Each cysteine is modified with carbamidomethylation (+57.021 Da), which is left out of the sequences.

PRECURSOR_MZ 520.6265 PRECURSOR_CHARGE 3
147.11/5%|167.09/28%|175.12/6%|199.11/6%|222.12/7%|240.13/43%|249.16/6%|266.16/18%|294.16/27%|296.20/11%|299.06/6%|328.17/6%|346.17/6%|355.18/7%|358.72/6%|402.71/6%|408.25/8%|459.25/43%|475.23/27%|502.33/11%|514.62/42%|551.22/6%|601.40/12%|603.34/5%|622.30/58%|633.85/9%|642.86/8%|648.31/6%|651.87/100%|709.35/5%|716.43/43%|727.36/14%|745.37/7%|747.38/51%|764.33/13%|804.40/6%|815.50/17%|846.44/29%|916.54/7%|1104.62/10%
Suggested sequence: EKPTSTTVDVNKLK (confident)
Monoisotopic mass: 1558.8566 Da
Error: +0.7 ppm
Cleavages seen: 9 of 13
Explained peaks: {"y1": 147.11, "int PT": 199.11, "b2-H2O": 240.13, "y6^2": 358.72, "y7^2": 408.25, "y4": 502.33, "parent-H2O^3": 514.62, "y5": 601.40, "y11^2": 603.34, "y12-H2O^2": 642.86, "y12^2": 651.87, "y6": 716.43, "b7-H2O": 727.36, "b7": 745.37, "y7": 815.50, "y8": 916.54, "y10": 1104.62}

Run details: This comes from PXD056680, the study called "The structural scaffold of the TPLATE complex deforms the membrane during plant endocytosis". Source species: Arabidopsis thaliana. The peptides result from digestion with trypsin.